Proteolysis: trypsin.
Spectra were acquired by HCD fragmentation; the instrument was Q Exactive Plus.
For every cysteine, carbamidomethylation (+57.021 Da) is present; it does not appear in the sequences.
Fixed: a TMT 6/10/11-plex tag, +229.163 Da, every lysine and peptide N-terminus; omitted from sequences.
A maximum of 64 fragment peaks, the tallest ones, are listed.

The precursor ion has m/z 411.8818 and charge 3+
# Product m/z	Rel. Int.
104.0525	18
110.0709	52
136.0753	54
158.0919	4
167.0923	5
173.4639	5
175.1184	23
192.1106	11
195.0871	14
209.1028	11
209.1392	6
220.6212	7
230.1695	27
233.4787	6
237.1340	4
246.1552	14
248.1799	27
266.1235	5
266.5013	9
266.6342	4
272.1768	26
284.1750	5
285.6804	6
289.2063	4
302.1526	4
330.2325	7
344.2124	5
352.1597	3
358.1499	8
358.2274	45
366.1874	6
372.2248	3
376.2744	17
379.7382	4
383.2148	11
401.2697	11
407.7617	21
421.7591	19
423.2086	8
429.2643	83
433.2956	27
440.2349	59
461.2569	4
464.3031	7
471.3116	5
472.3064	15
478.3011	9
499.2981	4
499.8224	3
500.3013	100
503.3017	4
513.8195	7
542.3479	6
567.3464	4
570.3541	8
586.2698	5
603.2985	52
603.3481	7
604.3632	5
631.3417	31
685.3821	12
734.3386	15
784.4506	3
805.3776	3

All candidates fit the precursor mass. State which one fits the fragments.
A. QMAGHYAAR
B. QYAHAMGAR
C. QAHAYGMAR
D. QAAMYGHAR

Option D: QAAMYGHAR.

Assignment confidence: firm, 99%
What each peak is: 175.12 -> y1 | 246.16 -> y2 | 383.21 -> y3 | 192.11 -> y3^2 | 440.23 -> y4 | 220.62 -> y4^2 | 603.30 -> y5 | 302.15 -> y5^2 | 734.34 -> y6 | 805.38 -> y7 | 358.23 -> b1 | 429.26 -> b2 | 500.30 -> b3 | 631.34 -> b4 | 158.09 -> y1-NH3 | 366.19 -> y3-NH3 | 423.21 -> y4-NH3 | 586.27 -> y5-NH3 | 330.23 -> a1 | 401.27 -> a2 | 472.31 -> a3 | 603.35 -> a4 | 167.09 -> internal GH-CO | 195.09 -> internal GH | 209.10 -> internal HA | 266.12 -> internal GHA | 358.15 -> internal YGH | 104.05 -> immonium M | 110.07 -> immonium H | 136.08 -> immonium Y | 230.17 -> tag ion